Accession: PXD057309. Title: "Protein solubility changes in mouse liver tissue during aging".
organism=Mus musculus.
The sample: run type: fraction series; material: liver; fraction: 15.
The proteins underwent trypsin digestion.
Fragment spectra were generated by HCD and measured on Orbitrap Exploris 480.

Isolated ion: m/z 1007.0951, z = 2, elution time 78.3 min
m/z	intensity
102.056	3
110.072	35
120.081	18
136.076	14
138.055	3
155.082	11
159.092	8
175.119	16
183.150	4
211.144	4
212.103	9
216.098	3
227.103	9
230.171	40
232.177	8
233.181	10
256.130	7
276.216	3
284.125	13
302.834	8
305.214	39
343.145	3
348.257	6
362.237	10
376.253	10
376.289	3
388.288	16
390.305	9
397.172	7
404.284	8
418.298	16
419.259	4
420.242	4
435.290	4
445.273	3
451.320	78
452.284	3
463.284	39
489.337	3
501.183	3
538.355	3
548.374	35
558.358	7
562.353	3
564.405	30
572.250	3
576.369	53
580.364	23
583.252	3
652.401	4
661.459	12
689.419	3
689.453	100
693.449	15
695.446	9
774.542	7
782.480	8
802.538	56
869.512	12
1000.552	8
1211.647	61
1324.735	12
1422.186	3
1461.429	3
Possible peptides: {"[TMTpro]-GTILLPNMSSMLK[TMTpro]": "low, 50%", "[TMTpro]-GTILIPNMSSMLK[TMTpro]": "low, 50%"}
Mass alone cannot separate the I and L versions.
Measured neutral mass: 2012.176 Da
Peak identities for the first candidate:
- 689.453: b4+
- 451.320: y1+
- 1211.647: y8+
- 802.538: b5+
- 576.369: b3+
- 305.214: cleaved tag
- 463.284: b2+
- 548.374: a3+
- 564.405: y2+
- 869.512: y5+
- 1324.735: y9+
- 661.459: a4+
- 362.237: b1+
- 212.103: int(PN)
- 695.446: y3+
- 782.480: y4+
- 1000.552: y6+
- 774.542: a5+
- 558.358: b3-H2O+
- 211.144: int(LP)
- 183.150: int(LP-CO)
- 435.290: a2+
- 445.273: b2-H2O+
- 343.145: int(PNM)